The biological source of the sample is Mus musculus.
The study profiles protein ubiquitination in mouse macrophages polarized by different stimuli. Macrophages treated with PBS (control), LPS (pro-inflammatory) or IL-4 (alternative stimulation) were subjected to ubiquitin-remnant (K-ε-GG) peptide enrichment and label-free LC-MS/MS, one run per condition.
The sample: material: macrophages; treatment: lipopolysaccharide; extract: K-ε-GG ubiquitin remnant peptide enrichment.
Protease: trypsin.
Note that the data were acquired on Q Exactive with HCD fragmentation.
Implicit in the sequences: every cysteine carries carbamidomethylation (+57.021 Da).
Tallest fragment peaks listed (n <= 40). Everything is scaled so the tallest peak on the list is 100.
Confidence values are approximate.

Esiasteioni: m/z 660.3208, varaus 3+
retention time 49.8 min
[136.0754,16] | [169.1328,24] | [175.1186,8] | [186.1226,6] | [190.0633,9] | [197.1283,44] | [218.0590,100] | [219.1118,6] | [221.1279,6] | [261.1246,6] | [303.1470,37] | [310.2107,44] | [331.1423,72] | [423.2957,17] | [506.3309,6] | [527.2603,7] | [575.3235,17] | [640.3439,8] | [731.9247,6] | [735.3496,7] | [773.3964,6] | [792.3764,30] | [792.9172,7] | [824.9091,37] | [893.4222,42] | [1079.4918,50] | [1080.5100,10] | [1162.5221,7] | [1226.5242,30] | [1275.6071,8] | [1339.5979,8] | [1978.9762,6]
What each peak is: 175.1186 [y1+ +R]; 575.3235 [y4+ +GK(gg)T]; 735.3496 [y5+ +C]; 792.3764 [y6+ +G]; 893.4222 [y7+ +T]; 1079.4918 [y9+ +GE]; 1226.5242 [y10+ +M(ox)]; 1339.5979 [y11+ +I]; 824.9091 [y14++ +PVI]; 218.0590 [b2+ +CG]; 331.1423 [b3+ +I]; 527.2603 [b5+ +PV]; 640.3439 [b6+ +I]; 1162.5221 [y10-CH4SO+]; 1275.6071 [y11-CH4SO+]; 190.0633 [a2+]; 303.1470 [a3+]; 169.1328 [PV-CO internal]; 197.1283 [PV internal]; 261.1246 [IM(ox) internal]; 310.2107 [IPV internal]; 423.2957 [IPVI internal]
Top hit: CGIPVIIM(ox)GETGCGK(gg)TR
ID confidence: firm
Mods: oxidation on M8 and a diglycine remnant of ubiquitin on K15; Molecular formula: C80H139N25O27S3; Theoretical neutral mass: 1977.9434 Da; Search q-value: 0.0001; Precursor neutral mass: 1977.941 Da